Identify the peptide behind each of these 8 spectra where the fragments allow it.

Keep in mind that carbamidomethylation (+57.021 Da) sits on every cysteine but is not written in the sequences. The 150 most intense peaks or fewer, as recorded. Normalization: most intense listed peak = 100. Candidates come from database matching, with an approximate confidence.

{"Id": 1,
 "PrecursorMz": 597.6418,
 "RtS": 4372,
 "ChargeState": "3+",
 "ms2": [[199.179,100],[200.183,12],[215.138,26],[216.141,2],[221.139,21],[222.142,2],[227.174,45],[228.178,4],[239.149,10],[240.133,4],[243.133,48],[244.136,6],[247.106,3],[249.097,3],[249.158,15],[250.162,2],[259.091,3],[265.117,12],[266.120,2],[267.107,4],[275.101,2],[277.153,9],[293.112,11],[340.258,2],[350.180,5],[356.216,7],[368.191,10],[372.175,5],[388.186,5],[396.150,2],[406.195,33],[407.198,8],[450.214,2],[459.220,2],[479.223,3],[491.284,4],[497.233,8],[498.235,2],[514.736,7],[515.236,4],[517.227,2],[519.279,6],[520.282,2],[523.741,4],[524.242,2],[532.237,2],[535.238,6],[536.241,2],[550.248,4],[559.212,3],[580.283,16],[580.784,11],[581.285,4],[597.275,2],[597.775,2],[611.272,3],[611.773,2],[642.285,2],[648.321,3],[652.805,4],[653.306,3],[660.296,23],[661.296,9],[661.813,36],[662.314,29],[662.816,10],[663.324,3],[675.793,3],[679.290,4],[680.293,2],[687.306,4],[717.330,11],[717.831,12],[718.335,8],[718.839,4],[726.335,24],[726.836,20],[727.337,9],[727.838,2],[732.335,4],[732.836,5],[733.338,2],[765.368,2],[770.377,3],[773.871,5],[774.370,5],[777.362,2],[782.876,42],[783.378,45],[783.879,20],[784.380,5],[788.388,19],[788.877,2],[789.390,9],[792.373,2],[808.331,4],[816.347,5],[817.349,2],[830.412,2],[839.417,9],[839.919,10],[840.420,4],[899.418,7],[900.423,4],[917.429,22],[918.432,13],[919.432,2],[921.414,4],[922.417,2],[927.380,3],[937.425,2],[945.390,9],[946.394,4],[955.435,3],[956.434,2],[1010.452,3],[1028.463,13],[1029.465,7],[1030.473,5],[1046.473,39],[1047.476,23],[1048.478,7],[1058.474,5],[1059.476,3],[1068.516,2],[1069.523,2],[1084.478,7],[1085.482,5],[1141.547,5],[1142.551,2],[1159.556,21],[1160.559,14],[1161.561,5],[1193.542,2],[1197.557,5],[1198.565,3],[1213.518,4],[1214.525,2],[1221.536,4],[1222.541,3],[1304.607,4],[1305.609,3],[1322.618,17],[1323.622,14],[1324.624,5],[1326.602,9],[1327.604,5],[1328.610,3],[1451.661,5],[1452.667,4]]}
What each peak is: no ion series assigned
Putative peptide: none found
Measured neutral mass: 1789.904 Da

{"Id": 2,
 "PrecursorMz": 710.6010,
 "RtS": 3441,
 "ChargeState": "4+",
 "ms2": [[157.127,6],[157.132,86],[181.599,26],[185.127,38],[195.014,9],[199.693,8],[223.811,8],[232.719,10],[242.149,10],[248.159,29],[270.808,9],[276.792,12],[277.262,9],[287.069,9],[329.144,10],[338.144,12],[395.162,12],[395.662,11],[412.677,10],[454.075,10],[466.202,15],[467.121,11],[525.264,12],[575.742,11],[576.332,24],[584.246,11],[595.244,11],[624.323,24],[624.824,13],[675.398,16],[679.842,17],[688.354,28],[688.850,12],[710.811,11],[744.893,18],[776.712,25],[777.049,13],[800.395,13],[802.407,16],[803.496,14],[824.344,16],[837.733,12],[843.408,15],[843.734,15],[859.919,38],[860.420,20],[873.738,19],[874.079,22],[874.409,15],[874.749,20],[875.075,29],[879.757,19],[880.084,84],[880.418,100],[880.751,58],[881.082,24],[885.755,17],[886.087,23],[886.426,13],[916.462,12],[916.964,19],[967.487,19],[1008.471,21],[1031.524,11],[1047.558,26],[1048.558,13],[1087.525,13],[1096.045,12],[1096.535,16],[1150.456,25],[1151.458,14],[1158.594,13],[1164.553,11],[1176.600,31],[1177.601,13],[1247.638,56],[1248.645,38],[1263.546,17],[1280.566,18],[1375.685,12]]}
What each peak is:
m/z 157.132: a2
m/z 185.127: b2
m/z 242.149: int LQ
m/z 248.159: y2
m/z 329.144: int QAE
m/z 338.144: int EAH
m/z 466.202: int EAHQ
m/z 576.332: y5
m/z 624.323: y11^2
m/z 624.824: y11^2+i
m/z 675.398: y6
m/z 679.842: y12-17^2
m/z 688.354: y12^2
m/z 688.850: y12^2+i
m/z 744.893: y13^2
m/z 802.407: y14^2
m/z 803.496: y7
m/z 859.919: y15^2
m/z 860.420: y15^2+i
m/z 885.755: y23^3
m/z 886.087: y23^3+i
m/z 886.426: y23^3+2i
m/z 916.462: y16^2
m/z 916.964: y16^2+i
m/z 1008.471: b9
m/z 1047.558: y9
m/z 1048.558: y9+i
m/z 1158.594: y10-18
m/z 1176.600: y10
m/z 1177.601: y10+i
m/z 1247.638: y11
m/z 1248.645: y11+i
m/z 1375.685: y12
Putative peptide: ALQ(deam)EAHQQTLDDLQAEEDKVNTLTK (confidence 35%); ALQEAHQ(deam)QTLDDLQAEEDKVNTLTK (confidence 30%); ALQEAHQQ(deam)TLDDLQAEEDKVNTLTK (confidence 25%)
Measured neutral mass: 2838.375 Da

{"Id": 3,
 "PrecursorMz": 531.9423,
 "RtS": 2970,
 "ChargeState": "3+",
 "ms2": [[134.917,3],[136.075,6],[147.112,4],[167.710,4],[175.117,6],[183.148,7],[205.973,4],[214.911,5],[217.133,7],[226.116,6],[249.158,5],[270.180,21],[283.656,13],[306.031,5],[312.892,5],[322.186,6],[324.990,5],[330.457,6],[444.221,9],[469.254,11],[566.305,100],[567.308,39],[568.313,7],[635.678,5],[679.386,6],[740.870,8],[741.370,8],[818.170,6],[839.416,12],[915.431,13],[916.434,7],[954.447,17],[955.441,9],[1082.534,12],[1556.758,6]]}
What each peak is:
m/z 175.117: y1
m/z 270.180: b2
m/z 283.656: y4^2
m/z 322.186: y2
m/z 469.254: y3
m/z 566.305: y4
m/z 567.308: y4+i
m/z 568.313: y4+2i
m/z 679.386: y5
m/z 740.870: y11^2
m/z 741.370: y11^2+i
m/z 839.416: y6
m/z 915.431: b7
m/z 916.434: b7+i
m/z 954.447: y7
m/z 1082.534: y8
Putative peptide: IK(fo)NQKDCIPFFR (confidence 85%); something unlisted (confidence 15%)
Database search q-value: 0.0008
Measured neutral mass: 1592.805 Da
Order not fixed by the main ion series: N3-Q4

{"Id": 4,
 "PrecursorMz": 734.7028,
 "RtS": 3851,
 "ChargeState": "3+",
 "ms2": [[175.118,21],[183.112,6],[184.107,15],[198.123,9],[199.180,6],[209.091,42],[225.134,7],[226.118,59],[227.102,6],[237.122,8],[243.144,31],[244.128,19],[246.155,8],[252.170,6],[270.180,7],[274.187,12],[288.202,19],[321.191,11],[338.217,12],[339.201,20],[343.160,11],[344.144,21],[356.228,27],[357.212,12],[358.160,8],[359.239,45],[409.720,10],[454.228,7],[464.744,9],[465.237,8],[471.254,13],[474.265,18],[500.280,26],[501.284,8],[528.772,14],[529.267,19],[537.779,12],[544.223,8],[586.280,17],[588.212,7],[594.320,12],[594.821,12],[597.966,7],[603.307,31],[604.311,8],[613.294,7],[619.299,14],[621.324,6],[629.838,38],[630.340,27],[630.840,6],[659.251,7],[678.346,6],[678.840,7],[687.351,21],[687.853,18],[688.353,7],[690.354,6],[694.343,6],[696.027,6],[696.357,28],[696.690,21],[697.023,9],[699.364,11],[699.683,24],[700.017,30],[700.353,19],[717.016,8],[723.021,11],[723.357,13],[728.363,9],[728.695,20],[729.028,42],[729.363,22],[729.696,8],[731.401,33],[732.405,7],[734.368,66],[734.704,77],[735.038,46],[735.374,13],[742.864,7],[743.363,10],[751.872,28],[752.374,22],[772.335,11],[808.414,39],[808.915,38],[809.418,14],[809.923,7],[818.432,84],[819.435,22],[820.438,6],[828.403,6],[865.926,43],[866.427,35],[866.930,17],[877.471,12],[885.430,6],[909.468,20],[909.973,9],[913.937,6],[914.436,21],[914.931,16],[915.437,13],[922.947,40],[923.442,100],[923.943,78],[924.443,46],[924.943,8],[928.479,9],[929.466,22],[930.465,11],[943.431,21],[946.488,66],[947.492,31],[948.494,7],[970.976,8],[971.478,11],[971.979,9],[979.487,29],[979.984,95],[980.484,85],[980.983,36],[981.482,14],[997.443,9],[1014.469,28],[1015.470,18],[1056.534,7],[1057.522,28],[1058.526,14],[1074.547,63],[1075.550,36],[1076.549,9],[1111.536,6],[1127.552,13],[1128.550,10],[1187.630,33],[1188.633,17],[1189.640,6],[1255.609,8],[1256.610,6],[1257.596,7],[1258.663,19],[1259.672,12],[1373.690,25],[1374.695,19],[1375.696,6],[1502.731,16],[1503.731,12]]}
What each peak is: no ion series assigned
Putative peptide: unassigned
Measured neutral mass: 2201.087 Da

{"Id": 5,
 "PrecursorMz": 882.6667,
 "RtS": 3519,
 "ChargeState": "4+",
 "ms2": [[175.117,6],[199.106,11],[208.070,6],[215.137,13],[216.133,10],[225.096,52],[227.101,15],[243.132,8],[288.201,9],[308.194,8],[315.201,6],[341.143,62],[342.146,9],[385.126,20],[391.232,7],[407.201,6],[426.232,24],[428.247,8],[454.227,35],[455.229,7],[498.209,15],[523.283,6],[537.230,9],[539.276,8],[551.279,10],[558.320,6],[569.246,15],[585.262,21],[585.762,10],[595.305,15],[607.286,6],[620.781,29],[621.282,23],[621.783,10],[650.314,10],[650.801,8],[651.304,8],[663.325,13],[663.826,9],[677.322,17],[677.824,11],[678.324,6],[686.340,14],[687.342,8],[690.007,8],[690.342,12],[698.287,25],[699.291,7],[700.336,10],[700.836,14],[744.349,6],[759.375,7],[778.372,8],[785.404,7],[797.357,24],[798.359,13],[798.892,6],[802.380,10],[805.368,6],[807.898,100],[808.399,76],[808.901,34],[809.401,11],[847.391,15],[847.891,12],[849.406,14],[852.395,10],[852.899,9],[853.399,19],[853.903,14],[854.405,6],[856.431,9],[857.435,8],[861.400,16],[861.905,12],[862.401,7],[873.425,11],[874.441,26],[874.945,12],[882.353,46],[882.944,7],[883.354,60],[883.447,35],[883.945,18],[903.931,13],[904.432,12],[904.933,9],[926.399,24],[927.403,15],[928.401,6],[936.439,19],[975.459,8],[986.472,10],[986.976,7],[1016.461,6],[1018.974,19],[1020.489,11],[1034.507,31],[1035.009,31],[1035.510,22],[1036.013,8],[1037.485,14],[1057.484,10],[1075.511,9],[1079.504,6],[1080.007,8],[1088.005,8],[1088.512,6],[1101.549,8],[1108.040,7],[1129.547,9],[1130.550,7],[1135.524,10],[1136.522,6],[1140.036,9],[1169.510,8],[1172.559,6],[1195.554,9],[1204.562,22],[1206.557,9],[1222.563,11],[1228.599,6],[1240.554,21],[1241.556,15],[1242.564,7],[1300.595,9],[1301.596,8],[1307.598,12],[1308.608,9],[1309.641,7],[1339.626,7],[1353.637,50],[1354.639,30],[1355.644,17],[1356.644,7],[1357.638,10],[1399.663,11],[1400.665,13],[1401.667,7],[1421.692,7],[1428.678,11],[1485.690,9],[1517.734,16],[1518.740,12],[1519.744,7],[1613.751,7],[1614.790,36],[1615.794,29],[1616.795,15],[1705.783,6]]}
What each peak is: no ion series assigned
Putative peptide: no confident match
Measured neutral mass: 3526.638 Da

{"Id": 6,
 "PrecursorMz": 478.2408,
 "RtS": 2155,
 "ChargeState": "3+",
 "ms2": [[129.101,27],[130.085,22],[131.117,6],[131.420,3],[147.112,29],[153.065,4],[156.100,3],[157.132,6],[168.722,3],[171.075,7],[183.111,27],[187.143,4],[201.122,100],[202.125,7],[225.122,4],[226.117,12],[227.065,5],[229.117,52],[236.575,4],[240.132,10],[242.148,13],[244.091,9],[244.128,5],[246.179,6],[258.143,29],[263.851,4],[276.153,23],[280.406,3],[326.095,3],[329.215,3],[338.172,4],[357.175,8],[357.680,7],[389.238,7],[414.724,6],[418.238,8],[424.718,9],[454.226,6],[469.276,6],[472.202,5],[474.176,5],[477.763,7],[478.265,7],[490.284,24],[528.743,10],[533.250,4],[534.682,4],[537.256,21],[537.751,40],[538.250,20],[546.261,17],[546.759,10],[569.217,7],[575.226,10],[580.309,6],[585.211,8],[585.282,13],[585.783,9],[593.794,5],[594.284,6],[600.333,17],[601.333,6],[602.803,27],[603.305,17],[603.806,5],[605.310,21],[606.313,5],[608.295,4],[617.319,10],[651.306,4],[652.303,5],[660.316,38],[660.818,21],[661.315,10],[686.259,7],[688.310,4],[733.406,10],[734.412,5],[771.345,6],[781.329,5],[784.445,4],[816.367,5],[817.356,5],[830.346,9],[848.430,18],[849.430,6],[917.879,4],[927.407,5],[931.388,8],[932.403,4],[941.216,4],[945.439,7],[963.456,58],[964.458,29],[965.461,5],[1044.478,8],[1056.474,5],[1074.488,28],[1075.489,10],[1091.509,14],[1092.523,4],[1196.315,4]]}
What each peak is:
m/z 129.101: y1-18
m/z 130.085: y1-17
m/z 147.112: y1
m/z 201.122: a2
m/z 202.125: a2+i
m/z 229.117: b2
m/z 242.148: int LQ
m/z 244.091: int QD
m/z 244.128: int DK
m/z 258.143: y2-18
m/z 276.153: y2
m/z 357.175: int DLQ
m/z 389.238: y3
m/z 424.718: y7^2
m/z 472.202: int DLQD
m/z 474.176: int DDKD
m/z 490.284: y4
m/z 537.256: y9-18^2
m/z 537.751: y9-17^2
m/z 538.250: y9-17^2+i
m/z 546.261: y9^2
m/z 546.759: y9^2+i
m/z 585.282: b5
m/z 593.794: y10-18^2
m/z 594.284: y10-17^2
m/z 602.803: y10^2
m/z 603.305: y10^2+i
m/z 603.806: y10^2+2i
m/z 605.310: y5
m/z 606.313: y5+i
m/z 651.306: y11-18^2
m/z 660.316: y11^2
m/z 660.818: y11^2+i
m/z 661.315: y11^2+2i
m/z 733.406: y6
m/z 734.412: y6+i
m/z 848.430: y7
m/z 849.430: y7+i
m/z 945.439: y8-18
m/z 963.456: y8
m/z 964.458: y8+i
m/z 965.461: y8+2i
m/z 1044.478: b9
m/z 1074.488: y9-17
m/z 1075.489: y9-17+i
m/z 1091.509: y9
Putative peptide: LDLQDDKDTIEK (confidence 75%); something unlisted (confidence 25%)
Measured neutral mass: 1431.701 Da

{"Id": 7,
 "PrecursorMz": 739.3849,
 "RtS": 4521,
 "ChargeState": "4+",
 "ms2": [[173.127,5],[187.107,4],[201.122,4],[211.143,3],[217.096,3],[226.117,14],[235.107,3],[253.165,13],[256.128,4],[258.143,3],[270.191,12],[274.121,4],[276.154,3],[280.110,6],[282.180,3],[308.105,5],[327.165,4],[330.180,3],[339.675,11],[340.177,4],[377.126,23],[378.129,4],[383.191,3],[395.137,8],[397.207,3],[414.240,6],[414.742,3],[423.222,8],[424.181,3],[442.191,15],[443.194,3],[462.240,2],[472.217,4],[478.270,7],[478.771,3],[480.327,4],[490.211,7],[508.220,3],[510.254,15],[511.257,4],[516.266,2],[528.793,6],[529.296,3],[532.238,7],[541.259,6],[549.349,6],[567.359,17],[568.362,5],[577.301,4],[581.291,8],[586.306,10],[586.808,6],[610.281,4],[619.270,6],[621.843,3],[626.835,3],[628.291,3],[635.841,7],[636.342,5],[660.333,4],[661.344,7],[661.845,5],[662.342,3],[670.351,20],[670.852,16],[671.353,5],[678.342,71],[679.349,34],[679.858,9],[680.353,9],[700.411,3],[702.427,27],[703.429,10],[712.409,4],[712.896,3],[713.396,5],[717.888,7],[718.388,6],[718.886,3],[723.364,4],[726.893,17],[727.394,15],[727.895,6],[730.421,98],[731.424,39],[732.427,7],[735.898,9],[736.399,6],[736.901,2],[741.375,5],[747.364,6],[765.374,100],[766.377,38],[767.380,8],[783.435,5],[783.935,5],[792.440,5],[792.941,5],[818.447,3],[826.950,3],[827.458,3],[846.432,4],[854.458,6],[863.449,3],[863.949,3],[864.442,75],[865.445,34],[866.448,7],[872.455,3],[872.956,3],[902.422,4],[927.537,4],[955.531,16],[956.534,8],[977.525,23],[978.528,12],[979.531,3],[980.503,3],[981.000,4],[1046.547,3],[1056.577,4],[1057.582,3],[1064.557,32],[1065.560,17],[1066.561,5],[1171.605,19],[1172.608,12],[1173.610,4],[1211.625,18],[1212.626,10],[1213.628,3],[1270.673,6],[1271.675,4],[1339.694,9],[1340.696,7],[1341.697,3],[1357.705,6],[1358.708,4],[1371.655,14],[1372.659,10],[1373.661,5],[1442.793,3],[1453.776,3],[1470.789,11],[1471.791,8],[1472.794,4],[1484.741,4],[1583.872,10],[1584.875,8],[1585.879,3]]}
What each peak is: no ion series assigned
Putative peptide: unknown
Measured neutral mass: 2953.510 Da

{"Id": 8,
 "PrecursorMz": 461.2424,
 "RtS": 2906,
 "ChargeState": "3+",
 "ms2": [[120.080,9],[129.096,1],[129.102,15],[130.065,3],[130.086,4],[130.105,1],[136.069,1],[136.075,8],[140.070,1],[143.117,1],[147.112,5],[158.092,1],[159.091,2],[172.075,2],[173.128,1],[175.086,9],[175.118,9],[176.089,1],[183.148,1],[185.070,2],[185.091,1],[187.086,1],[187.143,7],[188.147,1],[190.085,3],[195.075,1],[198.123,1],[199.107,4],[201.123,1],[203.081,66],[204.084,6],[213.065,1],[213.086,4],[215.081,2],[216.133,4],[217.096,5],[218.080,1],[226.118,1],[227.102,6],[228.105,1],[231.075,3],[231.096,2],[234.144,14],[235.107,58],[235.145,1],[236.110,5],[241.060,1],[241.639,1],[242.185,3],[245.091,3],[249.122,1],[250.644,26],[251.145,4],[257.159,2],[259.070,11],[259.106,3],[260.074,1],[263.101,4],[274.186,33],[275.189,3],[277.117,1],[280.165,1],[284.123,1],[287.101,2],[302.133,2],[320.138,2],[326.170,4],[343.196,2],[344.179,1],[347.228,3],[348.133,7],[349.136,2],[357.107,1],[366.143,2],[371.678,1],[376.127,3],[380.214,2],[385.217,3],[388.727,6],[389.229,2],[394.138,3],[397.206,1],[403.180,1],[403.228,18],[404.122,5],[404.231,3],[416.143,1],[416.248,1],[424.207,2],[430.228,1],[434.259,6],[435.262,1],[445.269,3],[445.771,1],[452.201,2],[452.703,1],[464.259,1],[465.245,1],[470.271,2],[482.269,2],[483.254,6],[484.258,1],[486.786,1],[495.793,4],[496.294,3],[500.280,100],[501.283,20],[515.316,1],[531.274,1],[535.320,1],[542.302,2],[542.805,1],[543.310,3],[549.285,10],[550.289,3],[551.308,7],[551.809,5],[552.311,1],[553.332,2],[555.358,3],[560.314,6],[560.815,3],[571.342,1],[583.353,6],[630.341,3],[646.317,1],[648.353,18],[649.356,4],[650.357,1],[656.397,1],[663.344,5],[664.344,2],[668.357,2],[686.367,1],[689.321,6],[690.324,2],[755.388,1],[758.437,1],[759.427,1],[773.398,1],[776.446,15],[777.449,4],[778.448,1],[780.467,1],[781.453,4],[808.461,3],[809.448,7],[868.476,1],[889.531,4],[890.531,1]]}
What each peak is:
m/z 120.080: imm F
m/z 129.102: y1-18
m/z 130.086: y1-17
m/z 130.105: y1-18+i
m/z 147.112: y1
m/z 216.133: y2-18
m/z 234.144: y2
m/z 235.107: a2
m/z 235.145: y2+i
m/z 236.110: a2+i
m/z 245.091: b2-18
m/z 263.101: b2
m/z 284.123: int VDS-18
m/z 302.133: int VDS
m/z 326.170: int ETL-18
m/z 343.196: int KVD
m/z 344.179: int ETL
m/z 347.228: y3
m/z 380.214: y7-17^2
m/z 388.727: y7^2
m/z 389.229: y7^2+i
m/z 403.180: int DSLS
m/z 416.248: y4-18
m/z 430.228: int KVDS
m/z 434.259: y4
m/z 435.262: y4+i
m/z 445.269: y8^2
m/z 445.771: y8^2+i
m/z 486.786: y9-18^2
m/z 495.793: y9^2
m/z 496.294: y9^2+i
m/z 531.274: y5-18
m/z 549.285: y5
m/z 550.289: y5+i
m/z 551.308: y10-18^2
m/z 551.809: y10-18^2+i
m/z 552.311: y10-18^2+2i
m/z 560.314: y10^2
m/z 560.815: y10^2+i
m/z 630.341: y6-18
m/z 648.353: y6
m/z 649.356: y6+i
m/z 650.357: y6+2i
m/z 758.437: y7-18
m/z 759.427: y7-17
m/z 776.446: y7
m/z 777.449: y7+i
m/z 778.448: y7+2i
m/z 889.531: y8
m/z 890.531: y8+i
Putative peptide: DFETLKVDSLSK (confidence 75%); something unlisted (confidence 25%)
Measured neutral mass: 1380.705 Da

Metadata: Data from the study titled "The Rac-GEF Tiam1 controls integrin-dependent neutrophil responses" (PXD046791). The sample analysed here came from Mus musculus. Sample details: material: neutrophils; treatment: fMLP; bait GST-Rac1-G15A; extract: GST-Rac1-G15A pull-down, high-pH reversed-phase fractions. The protein sample was treated with trypsin for digestion. Peptides were fragmented with HCD and the spectra were recorded on Orbitrap Fusion Lumos.